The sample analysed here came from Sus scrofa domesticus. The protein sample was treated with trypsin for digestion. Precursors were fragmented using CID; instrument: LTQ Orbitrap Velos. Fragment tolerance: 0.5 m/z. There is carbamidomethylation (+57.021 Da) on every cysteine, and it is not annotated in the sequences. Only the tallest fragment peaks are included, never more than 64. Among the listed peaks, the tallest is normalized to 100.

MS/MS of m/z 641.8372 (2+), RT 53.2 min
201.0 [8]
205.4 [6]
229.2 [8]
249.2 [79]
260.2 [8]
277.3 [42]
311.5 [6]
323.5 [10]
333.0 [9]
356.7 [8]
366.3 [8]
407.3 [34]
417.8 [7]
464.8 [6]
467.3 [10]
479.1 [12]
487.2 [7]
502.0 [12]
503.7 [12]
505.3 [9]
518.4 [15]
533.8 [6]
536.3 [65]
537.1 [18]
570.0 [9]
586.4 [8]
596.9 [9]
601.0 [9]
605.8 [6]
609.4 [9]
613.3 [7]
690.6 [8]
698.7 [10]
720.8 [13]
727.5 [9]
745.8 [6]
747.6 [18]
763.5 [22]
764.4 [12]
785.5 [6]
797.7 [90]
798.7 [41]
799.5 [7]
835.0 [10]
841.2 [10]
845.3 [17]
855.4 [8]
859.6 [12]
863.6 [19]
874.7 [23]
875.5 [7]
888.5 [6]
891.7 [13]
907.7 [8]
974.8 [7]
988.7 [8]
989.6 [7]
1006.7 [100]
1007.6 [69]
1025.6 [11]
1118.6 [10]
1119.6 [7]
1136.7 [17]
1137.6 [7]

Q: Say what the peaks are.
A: 260.2 = y2 +IK; 407.3 = y3 +F; 536.3 = y4 +E; 763.5 = y6 +QV; 891.7 = y7 +Q; 1006.7 = y8 +D; 277.3 = b2 +YL; 747.6 = b6; 1136.7 = b9 +EFI; 518.4 = y4-H2O; 988.7 = y8-H2O; 859.6 = b7-NH3; 1118.6 = b9-H2O; 249.2 = a2; 764.4 = y6 iso1; 1007.6 = y8 iso1; 1137.6 = b9 iso1

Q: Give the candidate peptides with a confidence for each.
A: YLDQQVEFIK [very high, 99%]

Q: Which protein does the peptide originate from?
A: Ferritin (A0A8D1FFH4), residues 273 to 282; it is shared, with other genes numbering 27.

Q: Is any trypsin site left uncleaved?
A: Zero missed sites.